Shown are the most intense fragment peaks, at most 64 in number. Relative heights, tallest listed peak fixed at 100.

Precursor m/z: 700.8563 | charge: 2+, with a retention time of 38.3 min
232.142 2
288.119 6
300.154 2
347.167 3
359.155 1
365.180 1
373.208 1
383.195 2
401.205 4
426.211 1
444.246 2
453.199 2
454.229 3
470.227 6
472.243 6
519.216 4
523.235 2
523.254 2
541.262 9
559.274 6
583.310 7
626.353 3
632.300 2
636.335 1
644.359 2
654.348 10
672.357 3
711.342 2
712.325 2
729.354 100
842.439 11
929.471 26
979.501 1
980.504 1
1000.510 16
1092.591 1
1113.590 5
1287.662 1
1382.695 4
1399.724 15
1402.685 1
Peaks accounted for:
* 232.142 = y2
* 347.167 = y3
* 519.216 = y5
* 632.300 = y6
* 729.354 = y7
* 365.180 = y7^2
* 842.439 = y8
* 929.471 = y9
* 1000.510 = y10
* 1113.590 = y11
* 288.119 = b3
* 401.205 = b4
* 472.243 = b5
* 559.274 = b6
* 672.357 = b7
* 711.342 = y7-H2O
* 712.325 = y7-NH3
* 383.195 = b4-H2O
* 454.229 = b5-H2O
* 541.262 = b6-H2O
* 654.348 = b7-H2O
* 373.208 = a4
* 444.246 = a5
* 644.359 = a7
* 300.154 = GQ[Deamidated]L internal
Top hit: TGQ[Deamidated]LASIPIGDN[Deamidated]GR
ID confidence: 95%
Could also be: n/a
Calculated mass: 1399.6943 Da | Precursor error: +2.7 ppm | Share of listed intensity explained: 82% | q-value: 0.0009 | Observed mass: 1399.698 Da

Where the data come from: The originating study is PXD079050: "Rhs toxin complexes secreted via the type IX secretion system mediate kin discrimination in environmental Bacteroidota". Sample from Chryseobacterium nematophagum. Experimental condition: material: culture supernatant (secreted proteins); genotype: wild type; time: overnight culture; extract: TCA precipitation. Cleaved with trypsin. Source instrument: timsTOF HT.